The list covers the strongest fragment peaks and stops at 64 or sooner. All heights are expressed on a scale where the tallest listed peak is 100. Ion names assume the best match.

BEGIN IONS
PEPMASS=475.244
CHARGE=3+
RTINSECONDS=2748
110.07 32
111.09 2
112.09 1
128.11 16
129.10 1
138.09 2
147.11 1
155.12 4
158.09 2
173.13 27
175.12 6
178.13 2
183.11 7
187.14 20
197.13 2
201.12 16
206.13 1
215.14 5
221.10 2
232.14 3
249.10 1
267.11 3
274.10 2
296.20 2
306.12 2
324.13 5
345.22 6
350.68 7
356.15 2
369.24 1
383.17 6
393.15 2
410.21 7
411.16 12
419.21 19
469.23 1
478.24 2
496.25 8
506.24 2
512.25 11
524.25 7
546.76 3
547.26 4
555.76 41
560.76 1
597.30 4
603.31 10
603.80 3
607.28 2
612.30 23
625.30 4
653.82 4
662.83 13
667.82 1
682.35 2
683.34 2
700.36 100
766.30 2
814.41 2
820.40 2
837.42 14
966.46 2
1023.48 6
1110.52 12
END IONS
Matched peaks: 175.12 y1+, 232.14 y2+, 345.22 y3+, 603.31 y5+, 700.36 y6+, 350.68 y6++, 837.42 y7+, 419.21 y7++, 966.46 y8+, 1023.48 y9+, 512.25 y9++, 1110.52 y10+, 555.76 y10++, 612.30 y11++, 662.83 y12++, 201.12 b2+, 158.09 y1-NH3+, 682.35 y6-H2O+, 683.34 y6-NH3+, 410.21 y7-H2O++, 546.76 y10-H2O++, 653.82 y12-H2O++, 183.11 b2-H2O+, 296.20 b3-H2O+, 173.13 a2+, 187.14 int(TL-CO), 197.13 int(TL-H2O), 215.14 int(TL), 249.10 int(EH-H2O), 267.11 int(EH), 274.10 int(SGE), 306.12 int(GEH-H2O), 324.13 int(GEH), 356.15 int(PEE), 411.16 int(SGEH), 469.23 int(PEEL), 110.07 imm(H), 112.09 imm(R-NH3), 547.26 y10-H2O++ isotope
Peptide: VTLSGEHPEELGR - near certain
Calculated monoisotopic mass: 1422.7103 Da; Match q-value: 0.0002; Precursor neutral mass: 1422.710 Da

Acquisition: Protease used: trypsin. Peptides were fragmented with HCD and the spectra were recorded on Orbitrap Exploris 480.